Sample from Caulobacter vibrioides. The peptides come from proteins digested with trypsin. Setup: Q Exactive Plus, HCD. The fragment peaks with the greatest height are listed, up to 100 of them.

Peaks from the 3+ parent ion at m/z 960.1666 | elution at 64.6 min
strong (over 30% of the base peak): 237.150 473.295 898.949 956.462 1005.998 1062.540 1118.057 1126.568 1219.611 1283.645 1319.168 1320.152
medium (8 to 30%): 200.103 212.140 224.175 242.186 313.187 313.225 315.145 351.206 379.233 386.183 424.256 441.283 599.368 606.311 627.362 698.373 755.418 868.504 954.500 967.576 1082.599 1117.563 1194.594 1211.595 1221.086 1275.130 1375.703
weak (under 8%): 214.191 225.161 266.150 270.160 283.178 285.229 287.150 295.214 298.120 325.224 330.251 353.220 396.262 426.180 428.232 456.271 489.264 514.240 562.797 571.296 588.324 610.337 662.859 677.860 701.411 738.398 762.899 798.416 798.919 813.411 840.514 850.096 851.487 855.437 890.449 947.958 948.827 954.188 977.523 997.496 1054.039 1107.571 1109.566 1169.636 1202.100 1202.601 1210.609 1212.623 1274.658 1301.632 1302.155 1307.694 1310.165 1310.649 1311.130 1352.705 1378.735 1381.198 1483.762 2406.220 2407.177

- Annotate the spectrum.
  y4 at 473.295; y4++ at 237.150; y5 at 588.324; y6 at 701.411; y6++ at 351.206; y8 at 977.523; y8++ at 489.264; y9++ at 562.797; y10++ at 606.311; y11++ at 662.859; y12++ at 698.373; y13++ at 762.899; y14++ at 798.416; y15++ at 855.437; y16++ at 898.949; y17++ at 956.462; y18++ at 1005.998; y19++ at 1062.540; y20++ at 1126.568; y21++ at 1219.611; y22++ at 1283.645; y23++ at 1319.168; y24++ at 1375.703; b2 at 242.186; b3 at 313.225; b4 at 441.283; b5 at 627.362; b6 at 755.418; b7 at 868.504; b8 at 967.576; b9 at 1082.599; b10 at 1169.636; b12++ at 677.860; b13 at 1483.762; b21 at 2406.220; b23++ at 1274.658; b24++ at 1352.705; y4-NH3 at 456.271; y5-NH3 at 571.296; y7-NH3 at 813.411; y9-NH3 at 1107.571; y10-NH3 at 1194.594; y11-NH3 at 1307.694; y12-NH3 at 1378.735; y16-NH3++ at 890.449; y17-NH3++ at 947.958; y18-NH3++ at 997.496; y19-NH3++ at 1054.039; y20-H2O++ at 1117.563; y20-NH3++ at 1118.057; y21-H2O++ at 1210.609; y22-NH3++ at 1275.130; y23-H2O++ at 1310.165; y23-NH3++ at 1310.649; b2-H2O at 224.175; b2-NH3 at 225.161; b3-H2O at 295.214; b4-NH3 at 424.256; b4-H2O++ at 212.140; b5-NH3 at 610.337; b6-NH3 at 738.398; b7-NH3 at 851.487; a2 at 214.191; a3 at 285.229; a5 at 599.368; a7 at 840.514; p-NH3+++ at 954.500; int. AQ at 200.103; int. QW-CO at 287.150; int. IAQ at 313.187; int. QW at 315.145; int. AQW at 386.183; int. WQL at 428.232; int. AQWQ at 514.240; y14++ 13C at 798.919

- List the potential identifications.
  KIAQWQLVDSNAEALSFFELDAARR (firm)